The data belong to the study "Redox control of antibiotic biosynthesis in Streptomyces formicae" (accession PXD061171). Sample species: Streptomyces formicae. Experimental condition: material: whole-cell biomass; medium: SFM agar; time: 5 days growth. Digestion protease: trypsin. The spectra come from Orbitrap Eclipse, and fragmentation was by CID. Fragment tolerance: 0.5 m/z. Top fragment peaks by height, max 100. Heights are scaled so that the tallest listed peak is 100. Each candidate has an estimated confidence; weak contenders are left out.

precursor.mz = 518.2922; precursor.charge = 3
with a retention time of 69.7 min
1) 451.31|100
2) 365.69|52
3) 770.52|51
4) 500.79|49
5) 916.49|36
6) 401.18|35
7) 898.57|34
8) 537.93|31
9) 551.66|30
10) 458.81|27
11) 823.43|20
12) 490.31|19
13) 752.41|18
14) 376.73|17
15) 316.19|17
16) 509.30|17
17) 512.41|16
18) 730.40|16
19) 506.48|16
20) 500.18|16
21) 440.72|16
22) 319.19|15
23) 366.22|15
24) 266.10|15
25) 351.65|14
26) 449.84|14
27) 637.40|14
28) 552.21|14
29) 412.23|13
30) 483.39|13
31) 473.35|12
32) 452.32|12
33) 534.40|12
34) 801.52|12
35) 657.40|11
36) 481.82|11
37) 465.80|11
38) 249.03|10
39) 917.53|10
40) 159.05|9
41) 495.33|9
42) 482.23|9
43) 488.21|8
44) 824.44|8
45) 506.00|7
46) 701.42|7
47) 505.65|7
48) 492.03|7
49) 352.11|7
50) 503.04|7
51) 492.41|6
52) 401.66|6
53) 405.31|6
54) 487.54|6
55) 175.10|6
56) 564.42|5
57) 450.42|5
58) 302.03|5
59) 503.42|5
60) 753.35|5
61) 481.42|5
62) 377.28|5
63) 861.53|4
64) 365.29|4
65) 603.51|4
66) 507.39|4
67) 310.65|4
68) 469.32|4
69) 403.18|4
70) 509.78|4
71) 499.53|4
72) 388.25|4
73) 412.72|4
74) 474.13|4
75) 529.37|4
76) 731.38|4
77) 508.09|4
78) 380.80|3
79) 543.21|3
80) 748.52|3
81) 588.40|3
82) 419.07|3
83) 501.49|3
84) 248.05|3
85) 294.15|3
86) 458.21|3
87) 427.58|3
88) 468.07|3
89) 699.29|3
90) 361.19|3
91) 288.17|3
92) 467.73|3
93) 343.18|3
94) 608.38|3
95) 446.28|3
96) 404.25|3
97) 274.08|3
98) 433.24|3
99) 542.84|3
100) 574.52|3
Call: (tmtpro)-DNPVADWK(tmtpro)
P(correct): 99%
Elemental formula: C58[13C]14H111N13[15N]4O20 | Calculated mass: 1551.8542 Da | Mass error: +0.3 ppm | Backbone bonds with an ion: 5 of 7 | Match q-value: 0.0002 | Protein match: non-specific serine/threonine protein kinase (KY5_4862, A0A291QDJ8) | Organism: Streptomyces formicae | Order taken from the database: D1-N2, P3-V4
Peak annotations: imm W at 159.05; y2++ at 319.19; b4++ at 365.69; y3++ at 376.73; b5++ at 401.18; y4++ at 412.23; b6-H2O++ at 449.84; y1 at 451.31; y1 13C at 452.32; b6++ at 458.81; p-H2O+++ at 512.41; b2 at 534.40; b7++ at 551.66; y2 at 637.40; b4 at 730.40; b4 13C at 731.38; y3 at 752.41; y3 13C at 753.35; b5 at 801.52; y4 at 823.43; y4 13C at 824.44; b6 at 916.49; b6 13C at 917.53